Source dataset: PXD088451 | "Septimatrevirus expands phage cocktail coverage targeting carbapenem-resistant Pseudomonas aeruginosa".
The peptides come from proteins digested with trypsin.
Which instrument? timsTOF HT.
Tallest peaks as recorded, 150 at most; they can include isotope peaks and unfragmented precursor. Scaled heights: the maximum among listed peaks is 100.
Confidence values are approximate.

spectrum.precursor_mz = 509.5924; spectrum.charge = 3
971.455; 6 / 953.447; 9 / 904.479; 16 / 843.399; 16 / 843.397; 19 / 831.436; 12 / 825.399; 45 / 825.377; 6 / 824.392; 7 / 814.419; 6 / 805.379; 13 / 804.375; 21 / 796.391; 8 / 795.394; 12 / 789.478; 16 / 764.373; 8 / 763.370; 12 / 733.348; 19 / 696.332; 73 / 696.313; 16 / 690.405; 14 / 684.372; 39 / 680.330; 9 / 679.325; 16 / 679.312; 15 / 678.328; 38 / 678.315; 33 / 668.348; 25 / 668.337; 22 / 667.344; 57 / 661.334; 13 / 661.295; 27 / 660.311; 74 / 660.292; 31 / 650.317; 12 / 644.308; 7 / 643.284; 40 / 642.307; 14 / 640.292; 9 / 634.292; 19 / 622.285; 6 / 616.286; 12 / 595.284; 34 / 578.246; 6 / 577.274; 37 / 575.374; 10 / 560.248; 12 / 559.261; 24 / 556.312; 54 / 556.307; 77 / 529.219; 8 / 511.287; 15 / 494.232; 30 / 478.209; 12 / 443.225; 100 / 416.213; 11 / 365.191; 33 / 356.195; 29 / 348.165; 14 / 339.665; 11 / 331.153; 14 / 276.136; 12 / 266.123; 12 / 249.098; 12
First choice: QHVETTFQISSLH
Confidence: very strong, 98%
Molecular formula: C67H103N19O22
Calculated monoisotopic mass: 1525.7525 Da
Mass error: +1.9 ppm
Explained intensity: 53%
Backbone bonds with an ion: 9 of 12
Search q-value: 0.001
Precursor neutral mass: 1525.755 Da
Termini: one end was not made by the enzyme
Order not shown by the fragments: Q1-H2, S11-H13
What each peak is: 249.098 is b2-NH3; 266.123 is b2; 276.136 is int FQ; 339.665 is b6-H2O++; 348.165 is b3-NH3; 356.195 is y3; 365.191 is b3; 416.213 is int QISS; 443.225 is y4; 494.232 is b4; 556.307 is y5; 577.274 is b5-H2O; 595.284 is b5; 667.344 is y6-NH3; 668.337 is a6; 668.348 is y6-NH3 iso1; 678.315 is b6-H2O; 679.312 is b6-H2O iso1; 684.372 is y6; 696.332 is b6; 814.419 is y7-NH3; 825.399 is b7-H2O; 831.436 is y7; 843.399 is b7; 953.447 is b8-H2O; 971.455 is b8